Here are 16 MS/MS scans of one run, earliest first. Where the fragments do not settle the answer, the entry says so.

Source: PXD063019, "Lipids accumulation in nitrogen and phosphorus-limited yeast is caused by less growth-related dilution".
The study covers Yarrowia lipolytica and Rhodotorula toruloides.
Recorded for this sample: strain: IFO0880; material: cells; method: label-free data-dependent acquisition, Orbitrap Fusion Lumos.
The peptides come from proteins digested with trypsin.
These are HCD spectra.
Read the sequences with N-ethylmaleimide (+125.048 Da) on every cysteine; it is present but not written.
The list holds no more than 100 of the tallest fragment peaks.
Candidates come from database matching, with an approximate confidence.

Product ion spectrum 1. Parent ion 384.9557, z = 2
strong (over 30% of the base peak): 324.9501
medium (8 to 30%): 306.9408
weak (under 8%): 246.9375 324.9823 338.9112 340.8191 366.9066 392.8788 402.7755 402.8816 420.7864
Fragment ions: no ion series assigned
Assignment: no reliable match

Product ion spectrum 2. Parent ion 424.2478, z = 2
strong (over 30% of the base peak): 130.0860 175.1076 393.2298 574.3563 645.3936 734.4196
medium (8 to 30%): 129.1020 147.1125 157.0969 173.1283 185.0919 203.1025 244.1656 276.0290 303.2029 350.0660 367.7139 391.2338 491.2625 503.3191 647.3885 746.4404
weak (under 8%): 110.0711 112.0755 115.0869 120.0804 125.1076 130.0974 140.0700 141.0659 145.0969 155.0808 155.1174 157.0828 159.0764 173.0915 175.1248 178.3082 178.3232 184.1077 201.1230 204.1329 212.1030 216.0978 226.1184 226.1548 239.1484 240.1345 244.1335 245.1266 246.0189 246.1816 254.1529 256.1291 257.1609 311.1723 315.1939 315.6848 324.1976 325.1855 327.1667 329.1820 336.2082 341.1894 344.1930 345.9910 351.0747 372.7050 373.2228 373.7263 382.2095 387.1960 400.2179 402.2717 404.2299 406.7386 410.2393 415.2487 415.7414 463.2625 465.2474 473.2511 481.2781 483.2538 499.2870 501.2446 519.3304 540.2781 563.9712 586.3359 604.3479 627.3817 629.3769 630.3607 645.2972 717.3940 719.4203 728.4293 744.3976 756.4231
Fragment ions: y1 +K at 147.1125 | y2 +V at 246.1816 | y3 +G at 303.2029 | y4 +V at 402.2717 | y5 +T at 503.3191 | y6 +A at 574.3563 | y7 +A at 645.3936 | y8 +T at 746.4404 | y8++ at 373.7263 | b2 +TT at 203.1025 | y1-H2O at 129.1020 | y1-NH3 at 130.0860 | y7-H2O at 627.3817 | y8-H2O at 728.4293 | b2-H2O at 185.0919 | b3-H2O at 256.1291 | b4-H2O at 327.1667 | a2 at 175.1076 | internal-TA-CO at 145.0969 | internal-TA-H2O at 155.0808 | internal-VG at 157.0969 | internal-TA at 173.0915 | internal-TV-CO at 173.1283 | internal-TV at 201.1230 | internal-ATVG at 329.1820
Assignment: TTAATVGVK 0.99
Modified residues: none
Chemical formula: C36H66N10O13
Matched intensity: 54%
Cleavages seen: 8 of 8

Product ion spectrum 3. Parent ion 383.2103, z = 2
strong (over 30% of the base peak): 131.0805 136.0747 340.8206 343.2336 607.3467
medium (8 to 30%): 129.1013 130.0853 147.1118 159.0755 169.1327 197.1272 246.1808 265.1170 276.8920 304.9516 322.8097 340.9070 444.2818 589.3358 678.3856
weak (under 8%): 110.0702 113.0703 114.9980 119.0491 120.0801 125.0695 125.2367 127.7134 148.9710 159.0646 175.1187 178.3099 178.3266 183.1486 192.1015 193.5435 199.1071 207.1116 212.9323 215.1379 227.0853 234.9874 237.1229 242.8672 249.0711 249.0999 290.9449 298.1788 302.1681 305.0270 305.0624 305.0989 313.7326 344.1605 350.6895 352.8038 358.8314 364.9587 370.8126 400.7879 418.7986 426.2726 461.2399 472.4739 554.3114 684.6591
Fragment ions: y1 +K at 147.1118 | y2 +V at 246.1808 | y3 +P at 343.2336 | y4 +T at 444.2818 | y5 +Y at 607.3467 | y6 +A at 678.3856 | b2 +SA at 159.0755 | y1-H2O at 129.1013 | y1-NH3 at 130.0853 | y4-H2O at 426.2726 | y5-H2O at 589.3358 | a2 at 131.0805 | internal-PV-CO at 169.1327 | internal-PV at 197.1272 | internal-TP at 199.1071 | internal-YT-CO at 237.1229 | internal-YT at 265.1170 | internal-YTPV at 461.2399 | imm. Y at 136.0747
Assignment: SAYTPVK 0.98
Modified residues: none
Chemical formula: C35H56N8O11
Matched intensity: 67%
Cleavages seen: 6 of 6

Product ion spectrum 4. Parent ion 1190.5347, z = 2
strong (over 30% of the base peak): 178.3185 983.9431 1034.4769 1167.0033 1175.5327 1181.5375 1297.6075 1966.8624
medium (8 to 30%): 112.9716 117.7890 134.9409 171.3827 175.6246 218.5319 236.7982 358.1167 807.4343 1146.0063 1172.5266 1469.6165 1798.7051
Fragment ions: no ion series assigned
Assignment: no peptide assigned

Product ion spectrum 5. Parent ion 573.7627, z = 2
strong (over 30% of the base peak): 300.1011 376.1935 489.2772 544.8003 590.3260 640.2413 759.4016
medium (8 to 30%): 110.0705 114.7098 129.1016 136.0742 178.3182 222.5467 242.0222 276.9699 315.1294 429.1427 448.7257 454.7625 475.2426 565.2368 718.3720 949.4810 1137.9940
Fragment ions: no ion series assigned
Assignment: unidentified

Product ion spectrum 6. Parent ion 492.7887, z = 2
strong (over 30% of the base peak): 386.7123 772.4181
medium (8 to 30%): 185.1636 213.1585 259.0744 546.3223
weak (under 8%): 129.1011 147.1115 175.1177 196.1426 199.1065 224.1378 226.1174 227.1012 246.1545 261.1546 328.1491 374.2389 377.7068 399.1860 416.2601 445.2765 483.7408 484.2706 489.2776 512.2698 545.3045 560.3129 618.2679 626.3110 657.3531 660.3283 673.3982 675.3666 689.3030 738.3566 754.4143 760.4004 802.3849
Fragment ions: y1 +K at 147.1115 | y2 +N at 261.1546 | y3 +I at 374.2389 | y4 +A at 445.2765 | y5 +T at 546.3223 | y6 +E at 675.3666 | y7 +P at 772.4181 | y7++ at 386.7123 | b2 +LV at 213.1585 | y1-H2O at 129.1011 | y6-H2O at 657.3531 | y7-H2O at 754.4143 | y7-H2O++ at 377.7068 | a2 at 185.1636 | prec-NH3++ at 484.2706 | internal-PE-CO at 199.1065 | internal-PE at 227.1012 | internal-PET at 328.1491 | internal-PETA at 399.1860 | internal-PETAI at 512.2698 | internal-PETAIN at 626.3110
Assignment: LVPETAINK 0.99
Modified residues: none
Chemical formula: C44H77N11O14
Matched intensity: 85%
Cleavages seen: 7 of 8

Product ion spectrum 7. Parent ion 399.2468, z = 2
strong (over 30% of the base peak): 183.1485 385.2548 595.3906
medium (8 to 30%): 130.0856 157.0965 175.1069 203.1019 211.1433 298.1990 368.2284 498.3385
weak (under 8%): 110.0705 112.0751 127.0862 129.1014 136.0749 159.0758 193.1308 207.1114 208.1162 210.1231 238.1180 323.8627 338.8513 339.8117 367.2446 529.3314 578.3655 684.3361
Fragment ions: y3 +PIR at 385.2548 | y4 +L at 498.3385 | y5 +P at 595.3906 | y5++ at 298.1990 | b2 +TT at 203.1019 | y3-H2O at 367.2446 | y3-NH3 at 368.2284 | y5-NH3 at 578.3655 | a2 at 175.1069 | internal-PL-CO at 183.1485 | internal-PL at 211.1433
Assignment: TTPLPIR 0.60

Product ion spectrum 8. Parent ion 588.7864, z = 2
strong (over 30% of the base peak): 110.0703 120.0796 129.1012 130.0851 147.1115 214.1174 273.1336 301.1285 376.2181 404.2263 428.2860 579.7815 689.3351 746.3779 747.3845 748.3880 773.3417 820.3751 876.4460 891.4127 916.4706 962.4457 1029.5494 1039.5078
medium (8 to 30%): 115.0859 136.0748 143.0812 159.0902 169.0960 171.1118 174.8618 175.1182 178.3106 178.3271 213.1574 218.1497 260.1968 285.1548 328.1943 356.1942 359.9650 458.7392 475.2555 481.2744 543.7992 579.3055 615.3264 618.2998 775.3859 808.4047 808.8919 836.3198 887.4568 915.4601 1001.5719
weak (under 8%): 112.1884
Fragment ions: no ion series assigned
Assignment: none found

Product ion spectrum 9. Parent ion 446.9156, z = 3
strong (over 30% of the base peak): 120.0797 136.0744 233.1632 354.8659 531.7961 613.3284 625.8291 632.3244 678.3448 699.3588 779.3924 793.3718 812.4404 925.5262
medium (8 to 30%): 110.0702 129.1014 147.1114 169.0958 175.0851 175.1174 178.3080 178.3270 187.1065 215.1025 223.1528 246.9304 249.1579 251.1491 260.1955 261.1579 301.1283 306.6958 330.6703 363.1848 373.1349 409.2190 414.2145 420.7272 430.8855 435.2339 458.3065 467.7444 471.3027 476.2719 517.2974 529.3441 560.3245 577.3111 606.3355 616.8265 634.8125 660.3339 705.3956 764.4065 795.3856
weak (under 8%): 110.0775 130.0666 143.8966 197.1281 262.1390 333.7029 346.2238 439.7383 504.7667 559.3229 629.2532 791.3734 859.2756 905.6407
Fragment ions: y1 +K at 147.1114 | y4 +ARP at 471.3027 | y5 +C at 699.3588 | y6 +L at 812.4404 | y7 +L at 925.5262 | y8++ +H at 531.7961 | y8+++ at 354.8659 | y9++ +Y at 613.3284 | y9+++ at 409.2190 | b3 +LYH at 414.2145 | y1-H2O at 129.1014 | a2 at 249.1579 | imm. H at 110.0702 | imm. Y at 136.0744
Assignment: LYHLLCARPK 0.99
Modified residues: only the fixed ones
Chemical formula: C62H99N17O14S
Matched intensity: 32%
Cleavages seen: 7 of 9

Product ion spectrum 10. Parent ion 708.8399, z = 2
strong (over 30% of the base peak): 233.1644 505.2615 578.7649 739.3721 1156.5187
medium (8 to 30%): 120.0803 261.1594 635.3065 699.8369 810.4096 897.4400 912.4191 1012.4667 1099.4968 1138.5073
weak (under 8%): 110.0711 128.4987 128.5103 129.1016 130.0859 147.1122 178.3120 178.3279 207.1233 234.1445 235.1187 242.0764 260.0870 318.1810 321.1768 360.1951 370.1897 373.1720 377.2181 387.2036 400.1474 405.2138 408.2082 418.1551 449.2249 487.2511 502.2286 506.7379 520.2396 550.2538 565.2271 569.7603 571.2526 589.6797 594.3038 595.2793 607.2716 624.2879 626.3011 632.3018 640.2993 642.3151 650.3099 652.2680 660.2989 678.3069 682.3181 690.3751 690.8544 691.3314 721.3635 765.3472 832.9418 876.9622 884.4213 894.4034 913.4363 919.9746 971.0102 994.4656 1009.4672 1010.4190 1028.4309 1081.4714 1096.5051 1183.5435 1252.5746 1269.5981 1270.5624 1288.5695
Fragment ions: no ion series assigned
Assignment: no peptide assigned

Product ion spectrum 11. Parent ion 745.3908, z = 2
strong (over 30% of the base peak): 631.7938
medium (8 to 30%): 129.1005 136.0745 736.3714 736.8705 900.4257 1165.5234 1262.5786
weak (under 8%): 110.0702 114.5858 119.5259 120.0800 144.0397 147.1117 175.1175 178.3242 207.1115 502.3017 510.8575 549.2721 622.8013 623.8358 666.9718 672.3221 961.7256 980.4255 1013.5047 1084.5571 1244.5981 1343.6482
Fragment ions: no ion series assigned
Assignment: unassigned

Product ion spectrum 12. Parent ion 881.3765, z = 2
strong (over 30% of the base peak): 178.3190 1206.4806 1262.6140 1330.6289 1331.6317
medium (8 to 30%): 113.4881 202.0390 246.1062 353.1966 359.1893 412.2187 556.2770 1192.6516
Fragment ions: y6 at 556.2770 | b10 at 1206.4806
Assignment: RDSSWTCSGTPGPGQT 0.60

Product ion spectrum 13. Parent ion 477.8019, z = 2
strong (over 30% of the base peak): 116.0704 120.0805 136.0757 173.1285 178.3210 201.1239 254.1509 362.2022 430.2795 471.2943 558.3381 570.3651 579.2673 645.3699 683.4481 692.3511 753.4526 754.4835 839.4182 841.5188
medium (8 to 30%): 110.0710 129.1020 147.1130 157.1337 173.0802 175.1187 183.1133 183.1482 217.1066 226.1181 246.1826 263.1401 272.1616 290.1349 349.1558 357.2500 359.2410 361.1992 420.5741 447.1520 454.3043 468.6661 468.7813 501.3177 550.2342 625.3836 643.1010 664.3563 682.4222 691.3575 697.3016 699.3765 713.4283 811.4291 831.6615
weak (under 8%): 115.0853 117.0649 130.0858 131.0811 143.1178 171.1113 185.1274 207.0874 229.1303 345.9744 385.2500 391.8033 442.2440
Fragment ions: y1 +K at 147.1130 | y2 +V at 246.1826 | y4 +PQ at 471.2943 | y5 +V at 570.3651 | y6 +L at 683.4481 | y7 +A at 754.4835 | y8 +S at 841.5188 | b2 +IS at 201.1239 | b3 +A at 272.1616 | b4 +L at 385.2500 | y1-H2O at 129.1020 | y1-NH3 at 130.0858 | b2-H2O at 183.1133 | b3-H2O at 254.1509 | a2 at 173.1285 | a4 at 357.2500
Assignment: ISALVPQVK 0.98
Modified residues: none
Chemical formula: C44H79N11O12
Matched intensity: 36%
Cleavages seen: 7 of 8

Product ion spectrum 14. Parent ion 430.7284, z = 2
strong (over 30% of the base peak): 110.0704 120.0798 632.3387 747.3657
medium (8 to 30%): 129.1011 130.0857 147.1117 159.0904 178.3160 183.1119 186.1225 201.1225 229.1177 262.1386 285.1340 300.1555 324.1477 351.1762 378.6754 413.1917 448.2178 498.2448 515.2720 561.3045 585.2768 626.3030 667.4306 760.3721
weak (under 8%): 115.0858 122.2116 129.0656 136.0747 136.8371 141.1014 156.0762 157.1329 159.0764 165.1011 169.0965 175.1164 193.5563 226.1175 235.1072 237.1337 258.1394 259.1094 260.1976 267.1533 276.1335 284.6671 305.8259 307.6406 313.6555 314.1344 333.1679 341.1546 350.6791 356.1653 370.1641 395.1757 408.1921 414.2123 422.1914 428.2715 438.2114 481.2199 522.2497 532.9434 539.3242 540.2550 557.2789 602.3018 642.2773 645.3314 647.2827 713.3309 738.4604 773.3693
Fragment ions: y1 +K at 147.1117 | y2 +D at 262.1386 | y3 +W at 448.2178 | y4 +I at 561.3045 | y5 +A at 632.3387 | y6 +D at 747.3657 | b2 +LD at 229.1177 | b3 +A at 300.1555 | y1-H2O at 129.1011 | y1-NH3 at 130.0857 | a2 at 201.1225 | imm. W at 159.0904
Assignment: LDAIWDK 0.95
Modified residues: none
Chemical formula: C40H61N9O12
Matched intensity: 28%
Cleavages seen: 6 of 6

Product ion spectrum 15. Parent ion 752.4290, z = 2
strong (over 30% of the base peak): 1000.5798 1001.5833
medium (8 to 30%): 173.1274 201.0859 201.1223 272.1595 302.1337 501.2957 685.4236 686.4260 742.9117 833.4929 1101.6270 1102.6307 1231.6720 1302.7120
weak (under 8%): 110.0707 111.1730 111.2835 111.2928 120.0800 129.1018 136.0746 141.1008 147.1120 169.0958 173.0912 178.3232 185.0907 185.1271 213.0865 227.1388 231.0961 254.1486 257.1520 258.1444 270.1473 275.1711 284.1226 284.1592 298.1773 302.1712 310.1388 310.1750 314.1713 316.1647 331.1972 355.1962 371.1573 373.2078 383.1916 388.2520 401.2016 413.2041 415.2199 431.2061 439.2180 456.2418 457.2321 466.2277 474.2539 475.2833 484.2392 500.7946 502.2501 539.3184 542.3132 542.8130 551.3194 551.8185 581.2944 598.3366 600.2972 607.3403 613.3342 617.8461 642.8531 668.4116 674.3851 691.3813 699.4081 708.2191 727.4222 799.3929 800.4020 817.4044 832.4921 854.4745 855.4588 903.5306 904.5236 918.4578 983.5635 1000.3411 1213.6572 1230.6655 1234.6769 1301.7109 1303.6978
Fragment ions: no ion series assigned
Assignment: unknown

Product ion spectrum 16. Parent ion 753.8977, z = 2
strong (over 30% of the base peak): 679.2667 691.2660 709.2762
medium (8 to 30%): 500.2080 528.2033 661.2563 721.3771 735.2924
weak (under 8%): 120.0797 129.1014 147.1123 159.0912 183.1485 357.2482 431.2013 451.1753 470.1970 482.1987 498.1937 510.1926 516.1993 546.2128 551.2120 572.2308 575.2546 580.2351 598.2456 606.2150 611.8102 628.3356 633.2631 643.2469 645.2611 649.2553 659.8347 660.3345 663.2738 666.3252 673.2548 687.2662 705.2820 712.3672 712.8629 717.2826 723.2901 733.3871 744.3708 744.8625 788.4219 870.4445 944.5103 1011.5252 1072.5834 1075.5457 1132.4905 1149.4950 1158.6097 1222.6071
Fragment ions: y7 at 788.4219 | y9 +GV at 944.5103 | y11 +GA at 1072.5834
Assignment: ASLYGAGVLSALDNR 0.40